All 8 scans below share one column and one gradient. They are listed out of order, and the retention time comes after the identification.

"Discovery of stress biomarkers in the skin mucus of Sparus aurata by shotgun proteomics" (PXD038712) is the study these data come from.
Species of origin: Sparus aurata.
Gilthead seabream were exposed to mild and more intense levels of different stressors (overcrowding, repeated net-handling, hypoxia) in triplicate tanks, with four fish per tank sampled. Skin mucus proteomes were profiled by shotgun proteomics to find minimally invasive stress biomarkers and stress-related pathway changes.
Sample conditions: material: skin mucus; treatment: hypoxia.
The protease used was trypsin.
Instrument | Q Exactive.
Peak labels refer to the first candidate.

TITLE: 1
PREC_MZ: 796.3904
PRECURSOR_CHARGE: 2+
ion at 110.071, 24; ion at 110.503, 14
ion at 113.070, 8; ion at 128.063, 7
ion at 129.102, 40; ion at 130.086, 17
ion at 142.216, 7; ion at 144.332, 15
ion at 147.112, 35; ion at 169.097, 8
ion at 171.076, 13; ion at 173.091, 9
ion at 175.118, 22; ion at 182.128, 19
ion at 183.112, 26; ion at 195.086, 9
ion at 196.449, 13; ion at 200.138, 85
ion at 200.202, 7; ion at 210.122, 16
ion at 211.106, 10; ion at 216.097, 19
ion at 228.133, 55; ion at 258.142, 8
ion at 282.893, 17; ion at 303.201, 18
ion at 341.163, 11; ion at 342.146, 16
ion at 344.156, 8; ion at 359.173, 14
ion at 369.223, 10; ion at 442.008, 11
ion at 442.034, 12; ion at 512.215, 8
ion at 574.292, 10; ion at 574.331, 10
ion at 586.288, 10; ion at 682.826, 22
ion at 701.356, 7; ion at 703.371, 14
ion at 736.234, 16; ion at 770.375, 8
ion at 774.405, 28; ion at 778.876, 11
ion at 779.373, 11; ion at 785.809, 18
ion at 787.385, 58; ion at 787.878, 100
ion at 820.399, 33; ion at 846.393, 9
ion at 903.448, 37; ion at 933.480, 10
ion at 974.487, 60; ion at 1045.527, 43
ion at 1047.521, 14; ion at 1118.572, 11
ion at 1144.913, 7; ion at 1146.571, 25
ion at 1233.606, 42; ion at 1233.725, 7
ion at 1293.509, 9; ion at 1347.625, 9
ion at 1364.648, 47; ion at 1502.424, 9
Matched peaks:
787.878	prec-NH3^2
200.138	a2
974.487	y9
787.385	prec-H2O^2
228.133	b2
1364.648	y13
1045.527	y10
1233.606	y12
129.102	y1-H2O
903.448	y8
147.112	y1
774.405	y7
1146.571	y11
682.826	y13^2
303.201	y3
130.086	y1-NH3
210.122	b2-H2O
342.146	b3-NH3
703.371	y6
359.173	b3
341.163	b3-H2O
574.331	y5
211.106	b2-NH3
173.091	int. TA
1347.625	y13-NH3
Sequence: QVMSTAAEAERDGVK, probability 0.99
tR = 28.8 min

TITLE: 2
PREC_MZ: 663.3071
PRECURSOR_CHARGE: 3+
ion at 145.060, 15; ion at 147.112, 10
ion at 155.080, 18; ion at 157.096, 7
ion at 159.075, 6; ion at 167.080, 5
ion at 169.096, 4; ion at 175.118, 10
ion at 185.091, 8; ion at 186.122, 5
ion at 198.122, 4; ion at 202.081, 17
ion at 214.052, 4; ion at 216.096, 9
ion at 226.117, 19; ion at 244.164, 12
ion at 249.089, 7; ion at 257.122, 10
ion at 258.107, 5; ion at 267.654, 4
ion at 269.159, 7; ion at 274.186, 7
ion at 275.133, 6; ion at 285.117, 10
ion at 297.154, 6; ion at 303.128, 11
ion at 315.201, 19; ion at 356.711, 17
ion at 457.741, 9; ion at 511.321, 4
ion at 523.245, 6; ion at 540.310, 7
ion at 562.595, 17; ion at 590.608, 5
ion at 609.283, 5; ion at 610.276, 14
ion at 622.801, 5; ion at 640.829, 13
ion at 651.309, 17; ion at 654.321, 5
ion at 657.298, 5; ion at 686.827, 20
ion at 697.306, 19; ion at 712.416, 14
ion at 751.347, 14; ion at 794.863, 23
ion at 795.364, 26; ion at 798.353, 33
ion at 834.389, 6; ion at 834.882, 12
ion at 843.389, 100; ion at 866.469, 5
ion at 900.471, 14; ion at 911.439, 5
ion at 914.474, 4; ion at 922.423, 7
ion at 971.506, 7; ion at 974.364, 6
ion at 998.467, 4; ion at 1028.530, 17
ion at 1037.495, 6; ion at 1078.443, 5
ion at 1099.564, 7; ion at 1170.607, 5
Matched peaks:
843.389	y17^2
795.364	y16^2 13C
794.863	y16^2
686.827	y14^2
155.080	int. GP
356.711	y7^2
651.309	y13^2
202.081	b3
145.060	b2
751.347	y15^2
712.416	y7
834.882	y17-NH3^2
303.128	b4
285.117	b4-H2O
175.118	y1
457.741	y9^2
216.096	int. SQ
185.091	int. PS
922.423	y19^2
157.096	int. VG
834.389	y17-H2O^2
159.075	int. GT
275.133	a4
657.298	prec-H2O^3
167.080	int. PS-H2O
622.801	y12^2
258.107	int. EAG
914.474	y9
Sequence: SGGTPSEAGSQDSDGAVGPRR, probability 0.99
tR = 22.4 min

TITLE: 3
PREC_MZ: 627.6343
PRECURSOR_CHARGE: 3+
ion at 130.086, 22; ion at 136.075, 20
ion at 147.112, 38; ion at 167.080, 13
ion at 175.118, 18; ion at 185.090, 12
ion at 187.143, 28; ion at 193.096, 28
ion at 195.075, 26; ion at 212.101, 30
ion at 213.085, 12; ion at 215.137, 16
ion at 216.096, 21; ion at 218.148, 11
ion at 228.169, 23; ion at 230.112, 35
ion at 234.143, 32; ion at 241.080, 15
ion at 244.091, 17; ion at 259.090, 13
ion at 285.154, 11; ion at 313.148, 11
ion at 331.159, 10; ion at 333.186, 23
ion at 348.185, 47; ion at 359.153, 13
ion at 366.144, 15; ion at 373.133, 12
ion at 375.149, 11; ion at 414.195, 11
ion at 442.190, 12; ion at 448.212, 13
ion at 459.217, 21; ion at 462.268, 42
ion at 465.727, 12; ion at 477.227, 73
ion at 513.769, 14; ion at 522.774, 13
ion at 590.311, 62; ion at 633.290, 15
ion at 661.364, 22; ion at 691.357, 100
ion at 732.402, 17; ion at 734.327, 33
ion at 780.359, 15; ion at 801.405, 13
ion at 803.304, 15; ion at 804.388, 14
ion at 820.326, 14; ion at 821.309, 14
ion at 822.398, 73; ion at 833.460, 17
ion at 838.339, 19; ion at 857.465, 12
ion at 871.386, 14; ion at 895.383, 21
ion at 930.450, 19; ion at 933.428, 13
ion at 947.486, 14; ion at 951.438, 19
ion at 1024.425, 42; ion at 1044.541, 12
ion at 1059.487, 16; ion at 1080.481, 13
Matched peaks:
691.357	y6
822.398	y7
477.227	y4
590.311	y5
348.185	y3
147.112	y1
230.112	y4-H2O^2
234.143	y2
187.143	int. TI-CO
228.169	b2
130.086	y1-NH3
459.217	y4-H2O
216.096	int. TN
951.438	y8
930.450	b8
244.091	int. NE
1059.487	b9
215.137	int. TI
241.080	int. EE-H2O
804.388	y7-H2O
801.405	b7
1080.481	y9
933.428	y8-H2O
259.090	int. EE
359.153	int. QET
465.727	b8^2
373.133	int. NEE
331.159	y3-NH3
Sequence: VKQETTNEEMTIENSK, probability 0.99
tR = 25.9 min

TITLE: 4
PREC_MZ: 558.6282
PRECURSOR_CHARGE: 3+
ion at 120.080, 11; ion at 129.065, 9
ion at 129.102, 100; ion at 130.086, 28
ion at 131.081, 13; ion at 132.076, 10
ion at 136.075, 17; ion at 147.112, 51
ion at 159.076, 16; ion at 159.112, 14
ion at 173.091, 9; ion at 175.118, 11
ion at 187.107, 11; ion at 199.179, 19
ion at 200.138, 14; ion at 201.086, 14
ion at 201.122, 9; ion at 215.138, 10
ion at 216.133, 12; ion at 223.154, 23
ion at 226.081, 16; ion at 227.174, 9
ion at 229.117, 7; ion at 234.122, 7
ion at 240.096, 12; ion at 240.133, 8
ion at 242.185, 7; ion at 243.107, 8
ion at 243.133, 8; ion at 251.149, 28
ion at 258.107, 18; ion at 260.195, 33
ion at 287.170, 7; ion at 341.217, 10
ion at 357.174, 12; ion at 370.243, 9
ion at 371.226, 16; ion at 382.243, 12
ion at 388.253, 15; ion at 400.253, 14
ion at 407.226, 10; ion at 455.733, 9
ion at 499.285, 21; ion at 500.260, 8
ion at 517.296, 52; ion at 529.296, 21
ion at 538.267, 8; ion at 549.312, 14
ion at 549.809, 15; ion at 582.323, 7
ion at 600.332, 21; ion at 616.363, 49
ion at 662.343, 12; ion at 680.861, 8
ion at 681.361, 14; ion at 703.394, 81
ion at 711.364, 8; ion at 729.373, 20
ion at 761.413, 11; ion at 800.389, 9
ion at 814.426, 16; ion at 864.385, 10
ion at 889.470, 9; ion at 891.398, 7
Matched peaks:
129.102	y1-H2O
703.394	y6
517.296	y4
147.112	y1
616.363	y5
260.195	y2
130.086	y1-NH3
499.285	y4-H2O
600.332	b6
529.296	b5
729.373	b7
258.107	int. EQ
814.426	y7-NH3
371.226	y3-NH3
159.076	b2
388.253	y3
400.253	b4
159.112	int. SV-CO
201.086	int. EA
131.081	a2
216.133	int. SK
382.243	b4-H2O
240.096	int. EQ-H2O
357.174	int. VEQ
187.107	int. SV
407.226	y7-H2O^2
215.138	int. LE-CO
370.243	y3-H2O
201.122	int. VE-CO
173.091	int. EA-CO
243.107	int. NQ
243.133	int. LE
711.364	b7-H2O
287.170	b3
242.185	y2-H2O
582.323	b6-H2O
229.117	int. VE
Sequence: ASKLEAENQSVEQLK, probability 0.99
tR = 34.7 min

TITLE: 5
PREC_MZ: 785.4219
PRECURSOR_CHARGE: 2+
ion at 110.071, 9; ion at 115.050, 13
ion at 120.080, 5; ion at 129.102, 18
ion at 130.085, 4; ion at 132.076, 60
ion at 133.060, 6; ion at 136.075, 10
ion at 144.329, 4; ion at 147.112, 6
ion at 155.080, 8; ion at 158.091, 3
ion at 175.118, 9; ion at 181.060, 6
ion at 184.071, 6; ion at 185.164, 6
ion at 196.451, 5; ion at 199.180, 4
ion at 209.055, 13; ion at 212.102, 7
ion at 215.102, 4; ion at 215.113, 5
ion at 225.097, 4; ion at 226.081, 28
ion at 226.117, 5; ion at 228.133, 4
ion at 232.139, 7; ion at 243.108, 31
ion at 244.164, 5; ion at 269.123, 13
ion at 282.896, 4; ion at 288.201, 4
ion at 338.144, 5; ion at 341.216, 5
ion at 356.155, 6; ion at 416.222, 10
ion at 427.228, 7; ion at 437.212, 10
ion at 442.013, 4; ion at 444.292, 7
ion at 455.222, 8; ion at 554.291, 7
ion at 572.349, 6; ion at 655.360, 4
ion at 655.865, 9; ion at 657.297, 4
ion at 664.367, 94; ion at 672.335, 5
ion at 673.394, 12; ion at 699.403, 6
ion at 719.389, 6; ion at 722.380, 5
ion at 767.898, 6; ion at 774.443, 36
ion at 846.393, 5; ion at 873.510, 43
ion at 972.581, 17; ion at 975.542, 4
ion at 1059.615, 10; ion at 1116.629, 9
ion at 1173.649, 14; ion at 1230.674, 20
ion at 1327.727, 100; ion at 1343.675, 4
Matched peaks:
1327.727	y14
664.367	y14^2
873.510	y8
774.443	y7
243.108	b2
226.081	b2-NH3
1230.674	y13
972.581	y9
1173.649	y12
115.050	int. GG
269.123	int. PGGG
673.394	y6
1059.615	y10
1116.629	y11
455.222	int. PGGGSV
155.080	int. PG
444.292	y4
212.102	int. PGG
232.139	y2
719.389	y15-H2O^2
572.349	y5
356.155	int. PGGGS
215.113	a2
341.216	int. QVI
226.117	int. QP
655.360	y14-H2O^2
225.097	b2-H2O
228.133	int. QV
Sequence: NQPGGGSVVTTQVIRG, probability 0.99
tR = 53.7 min

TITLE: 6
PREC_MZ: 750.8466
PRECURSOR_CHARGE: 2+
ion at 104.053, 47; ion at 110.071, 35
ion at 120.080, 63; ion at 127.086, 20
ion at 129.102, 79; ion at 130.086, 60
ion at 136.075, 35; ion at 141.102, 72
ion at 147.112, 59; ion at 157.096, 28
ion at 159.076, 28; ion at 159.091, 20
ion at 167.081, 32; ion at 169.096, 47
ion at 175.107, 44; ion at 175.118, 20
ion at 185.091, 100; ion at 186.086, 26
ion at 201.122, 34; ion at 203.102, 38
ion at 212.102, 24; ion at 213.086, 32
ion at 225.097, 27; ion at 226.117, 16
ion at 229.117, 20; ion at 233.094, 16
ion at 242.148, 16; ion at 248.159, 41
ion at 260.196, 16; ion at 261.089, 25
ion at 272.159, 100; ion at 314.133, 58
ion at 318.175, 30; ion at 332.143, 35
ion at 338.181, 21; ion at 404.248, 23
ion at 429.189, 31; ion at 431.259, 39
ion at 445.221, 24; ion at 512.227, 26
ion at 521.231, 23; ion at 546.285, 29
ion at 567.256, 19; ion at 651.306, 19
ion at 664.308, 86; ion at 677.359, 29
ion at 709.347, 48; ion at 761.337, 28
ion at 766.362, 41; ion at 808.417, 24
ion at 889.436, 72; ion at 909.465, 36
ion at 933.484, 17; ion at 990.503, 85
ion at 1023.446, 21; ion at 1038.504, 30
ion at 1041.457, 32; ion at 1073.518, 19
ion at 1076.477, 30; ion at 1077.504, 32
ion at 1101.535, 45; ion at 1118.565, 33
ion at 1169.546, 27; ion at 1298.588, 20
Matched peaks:
185.091	b2-H2O
129.102	y1-H2O
130.086	y1-NH3
147.112	y1
314.133	b3-H2O
709.347	y6
104.053	immonium M
175.107	a2
431.259	y4
203.102	b2
909.465	y8
332.143	b3
136.075	immonium Y
318.175	y3
1038.504	y9
546.285	y5
1169.546	y10
808.417	y7
1298.588	y11
Sequence: TTEMETVYDLGNK, probability 0.99
tR = 76.8 min

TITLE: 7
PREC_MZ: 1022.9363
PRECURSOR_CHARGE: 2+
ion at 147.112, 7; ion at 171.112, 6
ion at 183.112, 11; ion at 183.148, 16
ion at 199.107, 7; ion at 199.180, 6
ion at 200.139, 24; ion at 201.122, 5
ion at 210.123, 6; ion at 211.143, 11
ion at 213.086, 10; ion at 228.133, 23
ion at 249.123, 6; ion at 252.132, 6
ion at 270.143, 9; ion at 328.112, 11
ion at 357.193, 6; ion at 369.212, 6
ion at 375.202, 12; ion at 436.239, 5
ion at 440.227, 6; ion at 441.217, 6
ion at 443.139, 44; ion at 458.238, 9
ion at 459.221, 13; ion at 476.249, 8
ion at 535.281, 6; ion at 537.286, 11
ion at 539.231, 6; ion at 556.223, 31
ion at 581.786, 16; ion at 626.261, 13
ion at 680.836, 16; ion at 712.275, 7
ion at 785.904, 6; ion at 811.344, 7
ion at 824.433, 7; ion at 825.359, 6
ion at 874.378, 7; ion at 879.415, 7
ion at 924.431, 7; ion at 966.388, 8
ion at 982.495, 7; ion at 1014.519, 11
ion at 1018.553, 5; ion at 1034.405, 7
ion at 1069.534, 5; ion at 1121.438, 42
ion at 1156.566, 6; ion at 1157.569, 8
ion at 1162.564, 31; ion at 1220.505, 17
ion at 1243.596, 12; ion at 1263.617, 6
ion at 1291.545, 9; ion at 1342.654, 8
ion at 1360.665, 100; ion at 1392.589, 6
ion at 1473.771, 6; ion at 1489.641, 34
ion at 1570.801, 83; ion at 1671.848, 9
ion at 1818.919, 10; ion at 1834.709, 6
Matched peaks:
443.139	int. PDDD
1121.438	y9
1489.641	y13
556.223	b5
1220.505	y10
183.148	a2
626.261	y5
328.112	int. PDD
211.143	b2
1291.545	y11
270.143	int. PTA
966.388	y17^2
147.112	y1
1034.405	y8
874.378	y7
924.431	b9
539.231	y4
1392.589	y12
825.359	b8
252.132	int. PTA-H2O
1834.709	y16
369.212	int. PTAV
Sequence: LPDDDPTAVSC(+57.02)TFSC(+57.02)TMK, probability 0.99
Likely also present: QVFTPLPTPSVNTESSVSR (2+, m/z 1023.53): b2 228.133, b3 375.202, b4 476.249, y5 535.281, y8 879.415, y11 1162.564, y12 1263.617, y13 1360.665, y15 1570.801, y16 1671.848, y17 1818.919
tR = 95.6 min

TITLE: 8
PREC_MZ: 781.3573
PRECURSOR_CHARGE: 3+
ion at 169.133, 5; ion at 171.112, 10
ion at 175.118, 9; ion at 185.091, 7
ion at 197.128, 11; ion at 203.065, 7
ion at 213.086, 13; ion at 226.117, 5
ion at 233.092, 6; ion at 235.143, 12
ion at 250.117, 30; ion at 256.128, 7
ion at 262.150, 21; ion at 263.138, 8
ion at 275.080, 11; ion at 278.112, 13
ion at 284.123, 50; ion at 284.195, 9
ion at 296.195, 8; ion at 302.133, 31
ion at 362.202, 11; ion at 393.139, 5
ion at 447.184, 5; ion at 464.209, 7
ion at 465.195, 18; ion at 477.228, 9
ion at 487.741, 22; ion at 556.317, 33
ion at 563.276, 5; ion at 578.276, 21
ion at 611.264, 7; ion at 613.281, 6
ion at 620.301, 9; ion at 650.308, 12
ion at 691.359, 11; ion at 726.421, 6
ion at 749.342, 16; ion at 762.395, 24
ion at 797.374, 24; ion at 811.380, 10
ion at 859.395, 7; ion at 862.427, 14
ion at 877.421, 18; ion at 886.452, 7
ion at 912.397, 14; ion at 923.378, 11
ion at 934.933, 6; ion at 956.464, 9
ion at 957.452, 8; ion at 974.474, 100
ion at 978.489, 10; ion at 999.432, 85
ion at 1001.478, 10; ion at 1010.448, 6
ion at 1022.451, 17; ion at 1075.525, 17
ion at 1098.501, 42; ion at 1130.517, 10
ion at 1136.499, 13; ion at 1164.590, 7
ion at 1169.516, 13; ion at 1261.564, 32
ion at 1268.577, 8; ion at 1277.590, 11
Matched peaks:
974.474	y9
284.123	int. PDA
250.117	a2
762.395	y7
487.741	y9^2
578.276	y5
877.421	y8
1022.451	b8
1075.525	y10
749.342	b6
862.427	b7
278.112	b2
213.086	int. PD
1136.499	b9
362.202	y3
691.359	y6
275.080	int. C(+57.02)N
477.228	y4
620.301	b5
956.464	y9-H2O
957.452	y9-NH3
185.091	int. PD-CO
613.281	int. PDALTD
393.139	b3
Sequence: NYDKVEIC(+57.02)NMTPDALTDNTK, probability 0.99
Likely also present: AVIFEDC(+57.02)AVPVANR (2+, m/z 780.90): b2 171.112, y1 175.118, b3 284.195, y5 556.317, y7 726.421, y8 886.452, y9 1001.478, y10 1130.517, y11 1277.590
tR = 87.8 min